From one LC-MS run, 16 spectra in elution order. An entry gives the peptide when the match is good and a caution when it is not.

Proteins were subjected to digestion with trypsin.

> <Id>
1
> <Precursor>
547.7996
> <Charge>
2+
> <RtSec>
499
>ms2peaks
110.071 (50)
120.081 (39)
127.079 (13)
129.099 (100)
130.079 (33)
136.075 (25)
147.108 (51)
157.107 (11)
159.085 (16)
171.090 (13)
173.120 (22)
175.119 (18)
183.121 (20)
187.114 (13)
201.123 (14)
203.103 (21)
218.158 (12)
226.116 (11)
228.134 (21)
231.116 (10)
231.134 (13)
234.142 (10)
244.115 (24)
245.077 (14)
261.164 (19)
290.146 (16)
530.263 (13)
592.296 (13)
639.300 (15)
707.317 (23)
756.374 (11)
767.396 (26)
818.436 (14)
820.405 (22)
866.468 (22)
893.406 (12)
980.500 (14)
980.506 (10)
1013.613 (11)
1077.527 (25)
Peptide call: LNVKEEFSK selected as M+1
Match confidence: high
Not ruled out: none close
Formula: C49H80N12O16
Calculated mass: 1092.5815 Da
Measured neutral mass: 1093.585 Da (M+1 peak)
Peak assignments:
120.081: imm. F
228.134: b2
234.142: y2
639.300: y5
767.396: y6
866.468: y7
980.506: y8

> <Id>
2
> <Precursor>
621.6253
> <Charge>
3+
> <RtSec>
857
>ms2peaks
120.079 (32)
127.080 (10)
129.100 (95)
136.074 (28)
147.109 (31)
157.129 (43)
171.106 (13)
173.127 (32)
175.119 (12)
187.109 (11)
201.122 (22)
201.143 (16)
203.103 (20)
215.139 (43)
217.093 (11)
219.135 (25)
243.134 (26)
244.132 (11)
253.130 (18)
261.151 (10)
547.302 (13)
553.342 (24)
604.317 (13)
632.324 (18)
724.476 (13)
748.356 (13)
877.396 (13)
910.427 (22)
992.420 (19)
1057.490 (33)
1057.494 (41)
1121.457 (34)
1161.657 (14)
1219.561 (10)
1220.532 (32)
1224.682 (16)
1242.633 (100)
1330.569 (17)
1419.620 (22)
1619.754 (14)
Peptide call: LESLAQVEDEDEDKNK selected as M+1
Match confidence: high
Not ruled out: none close
Formula: C76H124N20O34
Calculated mass: 1860.8589 Da
Measured neutral mass: 1861.854 Da (M+1 peak)
Peak assignments:
215.139: a2
243.134: b2
244.132: y2-17
261.151: y2
748.356: y6
877.396: y7
992.420: y8
1121.457: y9
1220.532: y10
1330.569: y11-18
1419.620: y12
1619.754: y14

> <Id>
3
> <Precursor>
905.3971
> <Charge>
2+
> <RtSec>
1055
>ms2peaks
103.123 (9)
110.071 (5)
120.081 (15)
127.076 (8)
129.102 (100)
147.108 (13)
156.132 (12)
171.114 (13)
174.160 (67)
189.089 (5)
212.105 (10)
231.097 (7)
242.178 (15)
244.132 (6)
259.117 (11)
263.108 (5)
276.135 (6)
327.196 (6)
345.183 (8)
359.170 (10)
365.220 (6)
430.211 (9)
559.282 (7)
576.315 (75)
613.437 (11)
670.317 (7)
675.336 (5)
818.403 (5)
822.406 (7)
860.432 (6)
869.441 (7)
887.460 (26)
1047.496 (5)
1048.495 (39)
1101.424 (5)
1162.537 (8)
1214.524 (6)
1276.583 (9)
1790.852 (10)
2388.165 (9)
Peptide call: EEFQNNPEFQEAEAK
Match confidence: fairly high
Not ruled out: none close
Formula: C78H112N20O30
Calculated mass: 1808.7853 Da
Measured neutral mass: 1808.780 Da
Peak assignments:
120.081: imm. F
129.102: y1-18
231.097: a2
675.336: y6
822.406: y7
1048.495: y9
1162.537: y10
1276.583: y11

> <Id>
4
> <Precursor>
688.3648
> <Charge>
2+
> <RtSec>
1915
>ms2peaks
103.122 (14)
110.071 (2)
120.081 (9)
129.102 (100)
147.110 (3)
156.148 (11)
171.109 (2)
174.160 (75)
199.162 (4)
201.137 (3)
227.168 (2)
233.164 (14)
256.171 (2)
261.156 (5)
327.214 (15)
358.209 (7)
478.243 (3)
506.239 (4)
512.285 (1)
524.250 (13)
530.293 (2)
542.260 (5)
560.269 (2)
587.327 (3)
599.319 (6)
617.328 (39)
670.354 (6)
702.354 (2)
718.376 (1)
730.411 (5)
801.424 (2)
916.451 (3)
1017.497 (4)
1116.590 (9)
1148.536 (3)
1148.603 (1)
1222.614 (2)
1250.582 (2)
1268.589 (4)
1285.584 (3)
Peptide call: LLMTDVDGNQLR selected as M+1
Match confidence: fairly high
Not ruled out: none close
Formula: C57H99N17O20S
Calculated mass: 1373.6973 Da
Measured neutral mass: 1374.715 Da (M+1 peak)
Peak assignments:
587.327: y5
702.354: y6
801.424: y7
916.451: y8
1017.497: y9
1148.536: y10

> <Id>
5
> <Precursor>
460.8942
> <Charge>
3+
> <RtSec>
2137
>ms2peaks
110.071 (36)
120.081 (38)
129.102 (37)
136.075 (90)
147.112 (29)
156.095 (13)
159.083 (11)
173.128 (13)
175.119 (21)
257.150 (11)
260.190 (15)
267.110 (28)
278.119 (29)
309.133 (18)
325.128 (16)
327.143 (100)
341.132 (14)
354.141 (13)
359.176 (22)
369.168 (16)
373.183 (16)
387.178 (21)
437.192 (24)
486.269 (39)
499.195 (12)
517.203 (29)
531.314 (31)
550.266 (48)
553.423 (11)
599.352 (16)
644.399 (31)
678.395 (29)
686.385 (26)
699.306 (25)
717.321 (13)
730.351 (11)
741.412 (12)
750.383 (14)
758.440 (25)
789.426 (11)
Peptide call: HESYLSILM[Oxidation]DR selected as M+1
Match confidence: high
Not ruled out: none close
Formula: C59H94N16O20S
Calculated mass: 1378.6551 Da
Measured neutral mass: 1379.661 Da (M+1 peak)
Peak assignments:
110.071: imm. H
136.075: imm. Y
175.119: y1
267.110: b2
354.141: b3
373.183: y3-64
486.269: y4-64
499.195: b4-18
517.203: b4
550.266: y4
599.352: y5-64
686.385: y6-64
699.306: b6-18
717.321: b6
750.383: y6

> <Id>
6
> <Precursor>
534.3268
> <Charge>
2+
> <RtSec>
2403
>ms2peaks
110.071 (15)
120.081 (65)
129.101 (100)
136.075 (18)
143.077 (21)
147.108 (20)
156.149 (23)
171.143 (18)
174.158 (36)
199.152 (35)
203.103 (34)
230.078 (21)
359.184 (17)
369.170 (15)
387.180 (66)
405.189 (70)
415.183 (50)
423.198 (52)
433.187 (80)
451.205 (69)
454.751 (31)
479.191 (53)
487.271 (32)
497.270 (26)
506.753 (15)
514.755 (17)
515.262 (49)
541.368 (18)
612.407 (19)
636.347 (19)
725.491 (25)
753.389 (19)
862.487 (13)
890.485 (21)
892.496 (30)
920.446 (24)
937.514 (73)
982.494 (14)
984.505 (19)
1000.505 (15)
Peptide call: NDIIAPALIK
Match confidence: fairly high
Not ruled out: none close
Formula: C49H86N12O14
Calculated mass: 1066.6386 Da
Measured neutral mass: 1066.639 Da
Peak assignments:
129.101: y1-18
230.078: b2
541.368: y5
612.407: y6
725.491: y7

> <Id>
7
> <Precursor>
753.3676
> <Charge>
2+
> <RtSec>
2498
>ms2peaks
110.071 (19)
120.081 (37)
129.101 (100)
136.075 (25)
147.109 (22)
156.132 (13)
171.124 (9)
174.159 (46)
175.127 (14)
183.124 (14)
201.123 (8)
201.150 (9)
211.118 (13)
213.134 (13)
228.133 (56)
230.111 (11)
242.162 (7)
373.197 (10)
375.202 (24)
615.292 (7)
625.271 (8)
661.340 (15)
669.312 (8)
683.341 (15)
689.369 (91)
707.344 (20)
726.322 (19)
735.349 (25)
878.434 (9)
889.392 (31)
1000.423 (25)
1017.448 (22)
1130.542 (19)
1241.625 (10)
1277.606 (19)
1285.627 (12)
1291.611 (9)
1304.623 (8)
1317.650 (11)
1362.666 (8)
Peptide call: LNFIQYGEETYK selected as M+1
Match confidence: high
Not ruled out: none close
Formula: C70H101N15O22
Calculated mass: 1503.7246 Da
Measured neutral mass: 1504.721 Da (M+1 peak)
Peak assignments:
120.081: imm. F
129.101: y1-18
136.075: imm. Y
228.133: b2
375.202: b3
669.312: y5
726.322: y6
889.392: y7
1000.423: y8-17
1017.448: y8
1130.542: y9
1277.606: y10

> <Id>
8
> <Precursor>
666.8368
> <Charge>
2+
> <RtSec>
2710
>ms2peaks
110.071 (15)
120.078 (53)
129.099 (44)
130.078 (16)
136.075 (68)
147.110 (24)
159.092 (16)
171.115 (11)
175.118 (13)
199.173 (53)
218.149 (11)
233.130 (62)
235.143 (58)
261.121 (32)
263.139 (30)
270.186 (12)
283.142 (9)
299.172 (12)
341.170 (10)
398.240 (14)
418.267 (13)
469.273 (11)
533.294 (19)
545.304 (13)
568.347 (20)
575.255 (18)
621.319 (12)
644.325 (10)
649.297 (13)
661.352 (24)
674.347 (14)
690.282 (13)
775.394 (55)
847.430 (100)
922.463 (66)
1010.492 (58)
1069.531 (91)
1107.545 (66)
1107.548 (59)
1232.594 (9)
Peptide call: VYFFTEQELR selected as M+1
Match confidence: high
Not ruled out: none close
Formula: C63H90N14O18
Calculated mass: 1330.6558 Da
Measured neutral mass: 1331.659 Da (M+1 peak)
Peak assignments:
136.075: imm. Y
175.118: y1
235.143: a2
263.139: b2
545.304: y4
674.347: y5
775.394: y6
922.463: y7
1069.531: y8
1232.594: y9

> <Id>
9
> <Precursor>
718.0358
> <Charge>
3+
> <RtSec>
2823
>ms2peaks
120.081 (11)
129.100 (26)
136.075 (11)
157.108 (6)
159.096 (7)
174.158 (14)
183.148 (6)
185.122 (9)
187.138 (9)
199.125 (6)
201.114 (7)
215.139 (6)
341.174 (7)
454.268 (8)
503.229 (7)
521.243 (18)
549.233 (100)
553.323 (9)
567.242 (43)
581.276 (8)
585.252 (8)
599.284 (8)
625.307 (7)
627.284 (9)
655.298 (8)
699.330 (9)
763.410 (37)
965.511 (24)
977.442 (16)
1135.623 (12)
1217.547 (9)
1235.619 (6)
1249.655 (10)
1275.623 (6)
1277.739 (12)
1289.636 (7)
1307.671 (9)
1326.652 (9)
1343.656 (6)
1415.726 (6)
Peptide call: TTHPVYYDIANIPLSYQR selected as M+1
Match confidence: low
Not ruled out: none close
Measured neutral mass: 2151.086 Da (M+1 peak)
Peak assignments:
136.075: imm. Y
157.108: y1-18
341.174: b6-18^2
581.276: b10^2
763.410: y6
977.442: b8
1275.623: b11

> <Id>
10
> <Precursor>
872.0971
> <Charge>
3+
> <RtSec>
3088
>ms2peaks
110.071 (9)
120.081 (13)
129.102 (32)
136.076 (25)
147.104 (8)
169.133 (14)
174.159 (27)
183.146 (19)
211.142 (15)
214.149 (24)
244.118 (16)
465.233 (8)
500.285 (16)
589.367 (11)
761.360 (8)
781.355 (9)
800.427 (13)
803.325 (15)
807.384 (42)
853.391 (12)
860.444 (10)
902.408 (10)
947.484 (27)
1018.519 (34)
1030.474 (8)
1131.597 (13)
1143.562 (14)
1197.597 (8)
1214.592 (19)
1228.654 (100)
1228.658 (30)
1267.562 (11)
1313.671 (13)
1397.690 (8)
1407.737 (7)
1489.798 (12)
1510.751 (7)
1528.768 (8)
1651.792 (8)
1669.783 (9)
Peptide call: LSYTPESDGYATVPLASDENLITR selected as M+2
Match confidence: fairly high
Not ruled out: none close
Formula: C114H178N28O42
Calculated mass: 2611.2653 Da
Measured neutral mass: 2613.269 Da (M+2 peak)
Peak assignments:
136.076: imm. Y
465.233: b4
860.444: y7
947.484: y8
1018.519: y9
1131.597: y10
1228.654: y11
1267.562: b12-18

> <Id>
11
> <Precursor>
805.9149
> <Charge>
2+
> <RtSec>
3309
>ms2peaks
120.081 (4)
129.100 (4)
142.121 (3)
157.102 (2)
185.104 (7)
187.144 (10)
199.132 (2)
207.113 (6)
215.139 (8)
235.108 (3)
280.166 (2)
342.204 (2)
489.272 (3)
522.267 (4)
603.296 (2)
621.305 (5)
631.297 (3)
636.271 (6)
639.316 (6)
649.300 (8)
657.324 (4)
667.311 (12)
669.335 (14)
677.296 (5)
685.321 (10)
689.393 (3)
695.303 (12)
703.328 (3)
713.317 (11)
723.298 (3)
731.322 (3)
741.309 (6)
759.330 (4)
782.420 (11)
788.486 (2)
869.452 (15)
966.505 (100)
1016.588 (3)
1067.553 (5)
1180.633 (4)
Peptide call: SFETQ[Deamidated]DLVMQGILK selected as M+1
Match confidence: very low
Not ruled out: SFETQDLVMQGILK selected as M+2 (very low)
Deamidation and a 13C precursor both add about 1 Da.
Measured neutral mass: 1609.815 Da (M+1 peak)
Peak assignments for the leading candidate:
120.081: imm. F
207.113: a2
235.108: b2
689.393: y6
788.486: y7
1016.588: y9

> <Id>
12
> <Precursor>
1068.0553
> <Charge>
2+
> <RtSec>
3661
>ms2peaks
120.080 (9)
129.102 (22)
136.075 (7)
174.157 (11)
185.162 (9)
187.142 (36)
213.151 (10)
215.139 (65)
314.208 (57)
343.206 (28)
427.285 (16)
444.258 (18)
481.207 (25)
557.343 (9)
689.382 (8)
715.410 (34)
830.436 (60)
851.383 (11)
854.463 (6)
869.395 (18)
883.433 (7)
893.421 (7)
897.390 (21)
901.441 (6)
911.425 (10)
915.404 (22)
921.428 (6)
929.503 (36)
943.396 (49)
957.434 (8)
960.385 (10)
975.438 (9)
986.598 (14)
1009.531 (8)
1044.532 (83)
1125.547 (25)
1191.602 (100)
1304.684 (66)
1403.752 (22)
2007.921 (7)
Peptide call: KVIDYYNLPLTFEEFDK selected as M+1
Match confidence: low
Not ruled out: none close
Measured neutral mass: 2134.096 Da (M+1 peak)
Peak assignments:
120.080: imm. F
129.102: y1-18
136.075: imm. Y
897.390: y7-18
915.404: y7
1009.531: b8
1125.547: y9

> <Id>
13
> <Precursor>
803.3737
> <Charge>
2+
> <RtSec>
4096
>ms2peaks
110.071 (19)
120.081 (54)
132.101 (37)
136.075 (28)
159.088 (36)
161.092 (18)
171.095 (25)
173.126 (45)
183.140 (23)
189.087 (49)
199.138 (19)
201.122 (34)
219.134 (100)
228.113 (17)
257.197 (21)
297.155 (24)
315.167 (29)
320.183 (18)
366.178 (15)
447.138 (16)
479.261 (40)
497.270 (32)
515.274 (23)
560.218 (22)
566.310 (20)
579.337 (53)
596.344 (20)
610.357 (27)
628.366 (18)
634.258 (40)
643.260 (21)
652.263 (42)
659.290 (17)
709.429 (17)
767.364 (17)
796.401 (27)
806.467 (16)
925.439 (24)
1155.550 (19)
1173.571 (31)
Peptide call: no reliable match
Measured neutral mass: 1604.733 Da

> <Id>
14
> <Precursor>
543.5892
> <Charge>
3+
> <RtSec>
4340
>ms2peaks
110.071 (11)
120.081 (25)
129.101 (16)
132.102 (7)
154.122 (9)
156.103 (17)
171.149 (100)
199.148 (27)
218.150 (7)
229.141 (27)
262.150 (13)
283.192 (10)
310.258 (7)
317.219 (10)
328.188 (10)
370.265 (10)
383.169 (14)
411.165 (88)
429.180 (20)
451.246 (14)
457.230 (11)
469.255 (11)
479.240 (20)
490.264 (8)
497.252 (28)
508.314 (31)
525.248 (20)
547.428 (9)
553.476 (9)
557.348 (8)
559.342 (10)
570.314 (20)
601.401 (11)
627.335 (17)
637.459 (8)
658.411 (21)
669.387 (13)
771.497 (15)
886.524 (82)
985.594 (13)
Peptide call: TFGAISLSTDEEDSR selected as M+1
Match confidence: low
Not ruled out: none close
Measured neutral mass: 1627.746 Da (M+1 peak)
Peak assignments:
120.081: imm. F
262.150: y2
490.264: b5

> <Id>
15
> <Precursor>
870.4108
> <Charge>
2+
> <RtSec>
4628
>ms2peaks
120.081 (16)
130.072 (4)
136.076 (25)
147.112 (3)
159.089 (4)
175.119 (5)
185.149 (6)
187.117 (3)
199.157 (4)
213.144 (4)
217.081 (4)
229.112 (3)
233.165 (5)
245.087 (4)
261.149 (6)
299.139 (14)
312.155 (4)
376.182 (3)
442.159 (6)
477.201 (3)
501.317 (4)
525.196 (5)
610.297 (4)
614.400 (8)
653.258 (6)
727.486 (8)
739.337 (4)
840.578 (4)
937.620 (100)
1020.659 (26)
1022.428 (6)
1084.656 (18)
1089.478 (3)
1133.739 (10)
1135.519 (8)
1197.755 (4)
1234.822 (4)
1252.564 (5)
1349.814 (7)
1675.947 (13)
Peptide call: FLDEVLSFESDFYK selected as M+1
Match confidence: very low
Not ruled out: none close
Measured neutral mass: 1738.807 Da (M+1 peak)
Peak assignments:
120.081: imm. F
136.076: imm. Y
147.112: y1
233.165: a2
376.182: b3
1022.428: y8
1135.519: y9

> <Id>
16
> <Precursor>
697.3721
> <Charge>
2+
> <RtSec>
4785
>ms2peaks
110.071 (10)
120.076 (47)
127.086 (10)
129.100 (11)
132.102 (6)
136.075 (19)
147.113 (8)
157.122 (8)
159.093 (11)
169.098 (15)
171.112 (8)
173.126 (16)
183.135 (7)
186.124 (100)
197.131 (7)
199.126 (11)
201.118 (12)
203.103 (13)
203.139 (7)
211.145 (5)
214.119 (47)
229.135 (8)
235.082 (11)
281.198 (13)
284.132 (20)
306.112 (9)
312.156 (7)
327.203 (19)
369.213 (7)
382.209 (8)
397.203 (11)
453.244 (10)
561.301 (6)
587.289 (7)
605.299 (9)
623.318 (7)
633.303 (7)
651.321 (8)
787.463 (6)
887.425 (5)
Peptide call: NVIFSPLSVSM[Oxidation]AL
Match confidence: fairly high
Not ruled out: NVIFSP[Oxidation]LSVSMAL (very low)
Positional isomers that this scan does not fully resolve.
Formula: C63H104N14O19S
Calculated mass: 1392.7323 Da
Measured neutral mass: 1392.730 Da
Peak assignments for the leading candidate:
132.102: y1
186.124: a2
203.139: y2
214.119: b2
306.112: internal SM[Oxidation]A
327.203: b3
561.301: b5
605.299: y6-18